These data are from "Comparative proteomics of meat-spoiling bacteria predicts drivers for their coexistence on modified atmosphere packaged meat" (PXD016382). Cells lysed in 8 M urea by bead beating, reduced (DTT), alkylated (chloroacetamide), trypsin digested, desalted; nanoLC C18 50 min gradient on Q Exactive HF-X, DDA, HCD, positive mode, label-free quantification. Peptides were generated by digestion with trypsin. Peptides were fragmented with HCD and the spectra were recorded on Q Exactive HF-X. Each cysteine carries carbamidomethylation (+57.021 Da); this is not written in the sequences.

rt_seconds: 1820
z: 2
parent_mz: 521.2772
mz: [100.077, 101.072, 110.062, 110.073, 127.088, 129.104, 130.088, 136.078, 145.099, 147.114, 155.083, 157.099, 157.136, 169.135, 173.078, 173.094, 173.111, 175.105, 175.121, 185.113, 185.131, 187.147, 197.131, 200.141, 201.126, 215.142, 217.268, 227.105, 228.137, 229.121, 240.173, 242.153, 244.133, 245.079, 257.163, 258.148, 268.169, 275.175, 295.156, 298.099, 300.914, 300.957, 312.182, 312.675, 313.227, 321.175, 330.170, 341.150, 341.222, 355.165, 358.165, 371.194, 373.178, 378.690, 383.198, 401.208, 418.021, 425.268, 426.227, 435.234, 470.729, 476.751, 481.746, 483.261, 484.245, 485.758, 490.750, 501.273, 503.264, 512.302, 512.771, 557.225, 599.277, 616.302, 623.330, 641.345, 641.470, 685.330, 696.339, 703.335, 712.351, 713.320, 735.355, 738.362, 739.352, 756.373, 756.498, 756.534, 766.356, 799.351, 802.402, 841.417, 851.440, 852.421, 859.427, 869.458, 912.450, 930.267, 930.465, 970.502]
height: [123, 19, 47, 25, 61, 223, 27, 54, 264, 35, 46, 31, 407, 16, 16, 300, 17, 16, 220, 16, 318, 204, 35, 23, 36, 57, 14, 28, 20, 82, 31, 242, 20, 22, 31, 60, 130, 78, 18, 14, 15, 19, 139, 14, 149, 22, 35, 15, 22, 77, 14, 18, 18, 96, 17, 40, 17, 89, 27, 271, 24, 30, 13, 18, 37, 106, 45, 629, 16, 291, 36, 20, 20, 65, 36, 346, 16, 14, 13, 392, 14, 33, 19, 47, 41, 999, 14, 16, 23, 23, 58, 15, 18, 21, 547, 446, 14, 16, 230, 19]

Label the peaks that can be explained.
{"175.121": "y1 +R", "312.182": "y2 +H", "425.268": "y3 +L", "512.302": "y4 +S", "641.345": "y5 +E", "321.175": "y5 2+", "756.373": "y6 +D", "378.690": "y6 2+", "869.458": "y7 +I", "435.234": "y7 2+", "970.502": "y8 +T", "485.758": "y8 2+", "173.094": "b2 +AT", "401.208": "b4 +ID", "295.156": "y2-NH3", "623.330": "y5-H2O", "738.362": "y6-H2O", "739.352": "y6-NH3", "426.227": "y7-H2O 2+", "476.751": "y8-H2O 2+", "155.083": "b2-H2O", "268.169": "b3-H2O", "383.198": "b4-H2O", "599.277": "b6-H2O", "145.099": "a2", "187.147": "internal TI-CO", "197.131": "internal TI-H2O", "201.126": "internal SL", "215.142": "internal TI", "229.121": "internal ID", "245.079": "internal DE", "330.170": "internal TID", "358.165": "internal IDE", "110.073": "immonium H"}

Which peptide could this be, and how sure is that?
ATIDESLHR (prob. 0.99)
Likely co-fragmented peptide: LAGVSDPEQK (2+), giving y1 147.114, b2 185.131, b3 242.153, y2 275.175, b4 341.222, y4 501.273, y5 616.302, y6 703.335, y7 802.402, y8 859.427, y9 930.465